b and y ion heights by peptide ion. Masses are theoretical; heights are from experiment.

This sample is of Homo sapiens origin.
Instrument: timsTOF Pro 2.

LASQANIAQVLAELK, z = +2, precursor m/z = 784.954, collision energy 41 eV
260.197 81 y2
272.160 37 b3
389.239 9 y3
400.219 32 b4
460.277 98 y4
471.256 46 b5
573.361 56 y5
585.299 47 b6
672.429 47 y6
698.383 8 b7
769.420 44 b8
800.488 37 y7
871.525 45 y8
984.609 34 y9
996.547 8 b10
1098.652 100 y10
1169.689 56 y11
1297.747 8 y12
1384.779 18 y13

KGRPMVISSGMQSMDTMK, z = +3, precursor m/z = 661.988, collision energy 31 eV
278.153 31 y2
285.663 45 b5^2
335.197 49 b6^2
342.225 32 b3
379.201 36 y3
391.739 42 b7^2
420.683 47 y7^2
435.255 30 b8^2
478.771 13 b9^2
486.203 30 y8^2
494.228 32 y4
507.282 52 b10^2
514.714 18 y9^2
558.230 33 y10^2
570.318 57 b5
572.802 26 b11^2
625.268 37 y5
636.831 100 b12^2
658.288 32 y12^2
669.386 56 b6
680.347 42 b13^2
712.300 65 y6
745.867 14 b14^2
782.471 42 b7
803.381 5 b15^2
840.359 31 y7
853.905 18 b16^2
869.503 24 b8
919.425 36 b17^2
928.430 6 y17^2
971.399 35 y8
1013.556 65 b10
1028.421 6 y9
1115.453 5 y10
1144.597 5 b11
1202.485 36 y11

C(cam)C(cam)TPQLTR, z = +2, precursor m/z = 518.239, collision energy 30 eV
276.167 6 y2
321.069 26 b2
389.251 21 y3
422.116 16 b3
517.309 6 y4
519.169 15 b4
614.362 100 y5
715.410 43 y6
875.440 14 y7